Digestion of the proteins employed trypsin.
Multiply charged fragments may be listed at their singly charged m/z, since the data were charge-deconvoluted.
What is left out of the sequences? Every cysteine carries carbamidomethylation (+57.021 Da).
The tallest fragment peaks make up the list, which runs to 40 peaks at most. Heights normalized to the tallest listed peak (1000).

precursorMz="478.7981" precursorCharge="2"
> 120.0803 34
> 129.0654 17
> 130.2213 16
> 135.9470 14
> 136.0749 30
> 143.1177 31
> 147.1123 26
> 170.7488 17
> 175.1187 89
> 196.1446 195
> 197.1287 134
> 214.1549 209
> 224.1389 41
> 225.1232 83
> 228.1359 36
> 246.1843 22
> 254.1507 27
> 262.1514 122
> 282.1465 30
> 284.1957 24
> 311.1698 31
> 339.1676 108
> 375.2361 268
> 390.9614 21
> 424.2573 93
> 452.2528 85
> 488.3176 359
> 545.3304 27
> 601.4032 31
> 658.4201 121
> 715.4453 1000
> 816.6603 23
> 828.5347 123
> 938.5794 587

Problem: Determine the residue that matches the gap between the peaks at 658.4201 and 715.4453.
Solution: A residue mass of 57.0215, that of glycine (G), matches the observed gap of 57.0252.

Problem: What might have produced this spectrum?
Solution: QLGGLLLSR (0.99)

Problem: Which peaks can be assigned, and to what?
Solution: 715.4453 y7 | 488.3176 y4 | 375.2361 y3 | 214.1549 a2 | 828.5347 y8 | 262.1514 y2 | 658.4201 y6 | 339.1676 b4-NH3 | 175.1187 y1 | 452.2528 b5-NH3 | 225.1232 b2-NH3 | 224.1389 b2-H2O | 228.1359 int LGG | 601.4032 y5 | 282.1465 b3-NH3 | 284.1957 int GLL